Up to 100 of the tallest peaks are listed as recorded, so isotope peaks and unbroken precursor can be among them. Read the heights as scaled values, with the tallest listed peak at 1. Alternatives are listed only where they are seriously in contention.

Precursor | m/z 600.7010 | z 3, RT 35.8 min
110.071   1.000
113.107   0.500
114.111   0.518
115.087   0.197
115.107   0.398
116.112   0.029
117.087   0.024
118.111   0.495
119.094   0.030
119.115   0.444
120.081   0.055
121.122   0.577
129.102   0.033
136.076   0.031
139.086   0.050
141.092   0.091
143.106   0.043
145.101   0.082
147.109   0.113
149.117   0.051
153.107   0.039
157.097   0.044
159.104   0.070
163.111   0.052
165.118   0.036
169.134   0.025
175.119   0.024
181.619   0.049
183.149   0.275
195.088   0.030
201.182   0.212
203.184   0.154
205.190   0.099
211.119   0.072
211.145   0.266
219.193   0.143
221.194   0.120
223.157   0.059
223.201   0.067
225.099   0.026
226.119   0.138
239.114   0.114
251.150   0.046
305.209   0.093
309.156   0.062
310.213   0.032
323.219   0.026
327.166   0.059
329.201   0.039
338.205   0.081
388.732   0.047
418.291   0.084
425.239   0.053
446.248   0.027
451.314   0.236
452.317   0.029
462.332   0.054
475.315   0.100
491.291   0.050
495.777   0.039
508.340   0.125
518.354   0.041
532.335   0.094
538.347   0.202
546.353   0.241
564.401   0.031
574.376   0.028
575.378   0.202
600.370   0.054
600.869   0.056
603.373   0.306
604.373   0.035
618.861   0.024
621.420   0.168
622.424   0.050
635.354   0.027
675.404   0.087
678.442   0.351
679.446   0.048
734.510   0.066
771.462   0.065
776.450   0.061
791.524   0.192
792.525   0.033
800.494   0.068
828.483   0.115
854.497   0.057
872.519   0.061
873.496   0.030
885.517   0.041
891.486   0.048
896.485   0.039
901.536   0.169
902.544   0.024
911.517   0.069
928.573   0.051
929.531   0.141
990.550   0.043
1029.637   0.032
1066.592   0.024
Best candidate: (itraq8)-LGAPQTH(cam)LGLK(itraq8), strong, 90%
Mods: an iTRAQ 8-plex tag on the N-terminus, carbamidomethylation on H7 and an iTRAQ 8-plex tag on K11
Chemical formula: C67[13C]14H138N22[15N]2O21
Precursor mass error: -3.7 ppm
Share of listed intensity explained: 50%
Cleavages seen: 9 of 10
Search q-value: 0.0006
Order taken from the database: P4-Q5
Annotated peaks: imm. H = 110.071, tag reporter = 121.122, tag reporter = 114.111, tag reporter = 113.107, tag reporter = 118.111, tag reporter = 119.115, tag reporter = 115.107, b3 = 546.353, y1 = 451.314, y3 = 621.420, int. GAP = 226.119, b2 = 475.315, cleaved tag = 305.209, b10^2 = 675.404, b1 = 418.291, y4 = 734.510, b5 = 771.462, int. PQT-18 = 309.156, b6 = 872.519, int. PQT = 327.166, b6-18 = 854.497, y5 = 928.573, y3 13C = 622.424, a3 = 518.354, y6 = 1029.637, y2 = 564.401, tag reporter = 116.112, y1 13C = 452.317, b9^2 = 618.861, b7 = 1066.592

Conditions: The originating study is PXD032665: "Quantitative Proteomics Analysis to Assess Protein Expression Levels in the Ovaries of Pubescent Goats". Organism: Capra hircus. Ovarian proteins extracted, trypsin digested, iTRAQ labelled and pooled; Easy-nLC 1200 C18 nano-LC (60 min gradient) coupled to Orbitrap Exploris 480, nano-ESI positive, data-dependent acquisition with HCD. Sample details: strain: Anhui white goat; material: ovary; itraq mix: prepubertal and pubertal ovaries. Digestion of the proteins employed trypsin.